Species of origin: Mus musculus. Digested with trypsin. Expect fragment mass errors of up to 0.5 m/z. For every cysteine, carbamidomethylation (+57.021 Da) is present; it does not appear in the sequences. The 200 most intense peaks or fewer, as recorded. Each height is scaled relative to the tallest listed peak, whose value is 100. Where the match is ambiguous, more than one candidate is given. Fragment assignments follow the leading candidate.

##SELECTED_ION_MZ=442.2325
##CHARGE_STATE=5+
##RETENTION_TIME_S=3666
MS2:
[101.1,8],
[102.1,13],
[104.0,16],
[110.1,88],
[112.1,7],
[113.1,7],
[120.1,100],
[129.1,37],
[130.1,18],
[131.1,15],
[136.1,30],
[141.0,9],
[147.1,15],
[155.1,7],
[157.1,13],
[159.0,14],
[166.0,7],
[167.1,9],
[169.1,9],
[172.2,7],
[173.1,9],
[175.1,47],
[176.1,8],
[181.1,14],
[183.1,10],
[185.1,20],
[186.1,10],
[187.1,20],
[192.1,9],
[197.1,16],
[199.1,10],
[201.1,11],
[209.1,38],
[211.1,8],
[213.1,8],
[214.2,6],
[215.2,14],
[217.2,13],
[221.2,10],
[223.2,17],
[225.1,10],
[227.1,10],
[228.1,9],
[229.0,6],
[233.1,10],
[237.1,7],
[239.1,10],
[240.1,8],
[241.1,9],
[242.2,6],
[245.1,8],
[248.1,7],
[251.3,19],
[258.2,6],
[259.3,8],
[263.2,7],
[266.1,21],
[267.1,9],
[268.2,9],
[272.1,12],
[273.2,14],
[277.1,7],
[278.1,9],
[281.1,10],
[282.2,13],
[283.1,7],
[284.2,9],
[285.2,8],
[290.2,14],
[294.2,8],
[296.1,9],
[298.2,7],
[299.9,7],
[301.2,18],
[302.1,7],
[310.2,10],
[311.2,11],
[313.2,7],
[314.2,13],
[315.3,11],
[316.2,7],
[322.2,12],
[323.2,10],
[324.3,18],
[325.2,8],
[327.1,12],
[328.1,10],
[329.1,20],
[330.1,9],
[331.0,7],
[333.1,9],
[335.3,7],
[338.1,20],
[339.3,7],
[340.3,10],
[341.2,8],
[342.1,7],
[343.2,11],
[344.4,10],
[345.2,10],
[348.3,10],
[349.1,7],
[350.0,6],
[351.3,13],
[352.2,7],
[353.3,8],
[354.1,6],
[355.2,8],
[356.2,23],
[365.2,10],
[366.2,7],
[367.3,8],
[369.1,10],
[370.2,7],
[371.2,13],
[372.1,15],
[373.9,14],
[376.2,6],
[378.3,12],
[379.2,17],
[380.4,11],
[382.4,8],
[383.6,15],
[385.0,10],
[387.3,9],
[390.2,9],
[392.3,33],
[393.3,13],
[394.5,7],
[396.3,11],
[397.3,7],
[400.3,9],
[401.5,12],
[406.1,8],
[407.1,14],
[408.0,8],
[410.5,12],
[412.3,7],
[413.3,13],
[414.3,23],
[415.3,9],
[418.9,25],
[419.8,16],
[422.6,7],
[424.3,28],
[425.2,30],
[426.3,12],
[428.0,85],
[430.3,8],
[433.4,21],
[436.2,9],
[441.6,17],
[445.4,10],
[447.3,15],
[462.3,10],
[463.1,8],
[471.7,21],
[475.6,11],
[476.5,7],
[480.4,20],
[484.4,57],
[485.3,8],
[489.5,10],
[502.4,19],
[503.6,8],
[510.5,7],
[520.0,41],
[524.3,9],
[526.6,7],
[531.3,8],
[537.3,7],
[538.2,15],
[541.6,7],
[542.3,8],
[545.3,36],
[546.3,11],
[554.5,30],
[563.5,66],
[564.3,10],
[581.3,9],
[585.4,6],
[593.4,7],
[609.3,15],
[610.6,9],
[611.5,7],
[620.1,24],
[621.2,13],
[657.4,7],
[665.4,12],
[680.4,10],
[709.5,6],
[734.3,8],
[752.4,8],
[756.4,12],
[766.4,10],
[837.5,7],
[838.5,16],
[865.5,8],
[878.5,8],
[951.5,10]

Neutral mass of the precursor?
It is 2206.126 Da, since (m/z − 1.00728) × 5 gives that value.

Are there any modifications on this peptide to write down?
No modification to report.

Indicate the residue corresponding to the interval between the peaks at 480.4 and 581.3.
The step is 100.9; threonine (T) has residue mass 101.0 and matches it.

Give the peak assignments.
175.1	y1 +R
290.2	y2 +D
392.3	y6^2+
428.0	y7^2+ +A
484.4	y8^2+ +L
520.0	y9^2+ +A
563.5	y10^2+ +S
620.1	y11^2+ +L
129.1	b2 +GA
266.1	b3 +H
379.2	b4 +L
480.4	b5 +T
581.3	b6 +T
709.5	b7 +Q
838.5	b8 +E
104.0	imm M
110.1	imm H

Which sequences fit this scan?
GAHLTTQEMLSALASHIRDR
Confidence in the match: near certain, 99%

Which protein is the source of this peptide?
Large ribosomal subunit protein mL53 (Mrpl53, Q9D1H8), residues 78 to 97.

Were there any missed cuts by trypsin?
1: after R18.

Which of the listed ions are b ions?
b2, b3, b4, b5, b6, b7 and b8.

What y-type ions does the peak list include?
y1, y2, y6, y7, y8, y9, y10 and y11.